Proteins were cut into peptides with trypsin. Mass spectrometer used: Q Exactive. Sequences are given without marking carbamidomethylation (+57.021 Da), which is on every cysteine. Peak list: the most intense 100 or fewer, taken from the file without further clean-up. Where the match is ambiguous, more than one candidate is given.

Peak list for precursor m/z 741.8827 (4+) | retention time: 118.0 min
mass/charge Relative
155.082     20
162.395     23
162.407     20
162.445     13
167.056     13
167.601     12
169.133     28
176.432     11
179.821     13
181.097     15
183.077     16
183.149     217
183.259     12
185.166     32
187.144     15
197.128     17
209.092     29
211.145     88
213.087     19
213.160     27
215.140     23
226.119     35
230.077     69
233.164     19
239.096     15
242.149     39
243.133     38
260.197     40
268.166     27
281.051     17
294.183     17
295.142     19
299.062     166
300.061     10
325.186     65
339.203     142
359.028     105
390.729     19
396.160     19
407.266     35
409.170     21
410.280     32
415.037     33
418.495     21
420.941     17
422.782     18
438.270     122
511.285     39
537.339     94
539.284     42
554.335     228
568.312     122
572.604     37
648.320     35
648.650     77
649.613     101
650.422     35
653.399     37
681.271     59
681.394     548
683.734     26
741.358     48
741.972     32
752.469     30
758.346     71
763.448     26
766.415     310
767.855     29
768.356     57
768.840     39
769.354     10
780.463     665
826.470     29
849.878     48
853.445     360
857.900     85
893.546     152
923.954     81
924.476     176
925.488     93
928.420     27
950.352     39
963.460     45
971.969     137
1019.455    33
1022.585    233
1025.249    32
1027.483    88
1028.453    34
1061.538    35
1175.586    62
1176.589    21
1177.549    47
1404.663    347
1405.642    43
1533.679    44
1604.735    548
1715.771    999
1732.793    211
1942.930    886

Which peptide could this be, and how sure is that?
1. DKPVAGIVIEPIQAEGGDNHASPDFFIK: 99%

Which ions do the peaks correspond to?
169.133 = internal PV-CO | 183.149 = internal PI-CO | 185.166 = internal IV-CO | 197.128 = internal PV | 211.145 = internal PI | 213.087 = internal PD | 213.160 = internal IV | 215.140 = internal IE-CO | 226.119 = b2-H2O | 230.077 = internal DN | 242.149 = internal IQ | 243.133 = internal IE | 260.197 = y2 | 268.166 = internal PVA | 295.142 = internal FF | 325.186 = internal PVAG | 339.203 = internal PIQ | 407.266 = y3 | 438.270 = b9-H2O++ | 511.285 = b5 | 537.339 = internal PVAGIV | 539.284 = internal PIQAE | 554.335 = y4 | 568.312 = b6 | 648.320 = y18+++ | 648.650 = y18+++ iso1 | 653.399 = a7 | 681.394 = b7 | 752.469 = a8 | 758.346 = y14-H2O++ | 766.415 = y6 | 780.463 = b8 | 853.445 = y7 | 857.900 = y16-H2O++ | 893.546 = b9 | 924.476 = y8 | 963.460 = y18-NH3++ | 971.969 = y18++ | 1022.585 = b10 | 1027.483 = y19-H2O++ | 1061.538 = y9 | 1175.586 = y10 | 1176.589 = y10 iso1 | 1404.663 = y13 | 1604.735 = y15 | 1715.771 = y16-NH3 | 1732.793 = y16 | 1942.930 = y18

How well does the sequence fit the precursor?
Referenced to the computed m/z of 741.8830, the error is -0.4 ppm.

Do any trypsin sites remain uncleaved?
None were missed.

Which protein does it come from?
4-aminobutyrate aminotransferase, mitochondrial (LOC113043039, A0A6P6JFJ3, Carassius auratus), residues 284 to 311 (shared; other genes: 1).

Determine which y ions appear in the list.
y2, y3, y4, y6, y7, y8, y9, y10, y13, y15, y16 and y18.